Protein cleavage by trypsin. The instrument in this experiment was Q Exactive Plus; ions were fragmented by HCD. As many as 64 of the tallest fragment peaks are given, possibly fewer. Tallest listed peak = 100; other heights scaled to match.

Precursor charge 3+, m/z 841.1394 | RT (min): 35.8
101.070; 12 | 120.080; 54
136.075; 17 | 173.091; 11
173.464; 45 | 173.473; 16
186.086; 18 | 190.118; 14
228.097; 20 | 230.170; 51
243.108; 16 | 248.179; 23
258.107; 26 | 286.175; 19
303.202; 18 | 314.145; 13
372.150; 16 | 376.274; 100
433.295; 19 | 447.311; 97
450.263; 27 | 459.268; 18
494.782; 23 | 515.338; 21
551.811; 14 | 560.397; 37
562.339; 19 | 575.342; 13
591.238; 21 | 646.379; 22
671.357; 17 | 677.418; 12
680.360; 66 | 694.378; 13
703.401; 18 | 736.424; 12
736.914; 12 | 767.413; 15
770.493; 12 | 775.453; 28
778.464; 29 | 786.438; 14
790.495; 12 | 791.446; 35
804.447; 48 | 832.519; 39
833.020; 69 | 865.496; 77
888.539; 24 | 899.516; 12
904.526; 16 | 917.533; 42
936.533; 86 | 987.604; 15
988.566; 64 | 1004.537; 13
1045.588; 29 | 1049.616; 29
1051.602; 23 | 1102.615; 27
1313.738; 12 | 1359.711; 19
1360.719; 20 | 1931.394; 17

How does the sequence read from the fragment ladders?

The 3+ precursor ion, m/z 841.1394, has neutral mass 2520.396 Da.

y fragments, read from the C-terminus, starting with one water and one proton (19.018):
y1 376.274: +357.256 = K(+229.16)
y2 447.311: +71.037 = A
y3 560.397: +113.086 = L/I
y(n) 778.464: +218.067 = a gap that may be A + M(+15.99), or M + S (this step gives no order)
y(n) 865.496: +87.032 = S
y(n) 936.533: +71.037 = A
y(n) 1049.616: +113.083 = L/I
Beyond the last y ion, up to the whole peptide (MH+): 1471.79 = residues not identified by this step

b ladder, read from the N-terminal end, beginning with a proton (1.007):
b(n) 575.342: +574.335 = residues not identified by this step
b(n) 646.379: +71.037 = A
b(n) 703.401: +57.022 = G
b(n) 804.447: +101.046 = T
b(n) 917.533: +113.086 = L/I
b(n) 988.566: +71.033 = A
b(n) 1045.588: +57.022 = G
b(n) 1102.615: +57.027 = G
b(n) 1359.711: +257.096 = a gap that may be C(+57.02) + P, or E + Q (this step gives no order)

From b 1359.711, y 1049.616 and the neutral mass: 113.08 = L/I

Combined: <574.335>AGTLAGG<257.096>LLAS<218.067>LAK(tmt). These steps give only the mass of each gap. Any L could be I.

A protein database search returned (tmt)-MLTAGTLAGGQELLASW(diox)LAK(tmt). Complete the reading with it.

The gap of 574.335 is (tmt)-MLT, calculated 574.335.
The gap of 257.096 is QE, calculated 257.101.
The gap of 218.067 is W(diox), calculated 218.069.
Peptide mass: 2520.403 Da (calculated).

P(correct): 0.90
Annotation:
101.070	imm. Q
173.091	int(TA)
186.086	int(GQ)
230.170	tag ion
243.108	int(GGQ)
258.107	int(QE)
286.175	int(LTA)
314.145	int(AGGQ)
372.150	int(GGQE)
376.274	y1
447.311	y2
560.397	y3
575.342	b3
646.379	b4
703.401	b5
778.464	y4
786.438	b6-H2O
804.447	b6
865.496	y5
899.516	b7-H2O
917.533	b7
936.533	y6
988.566	b8
1045.588	b9
1049.616	y7
1102.615	b10
1359.711	b12
1360.719	b12 13C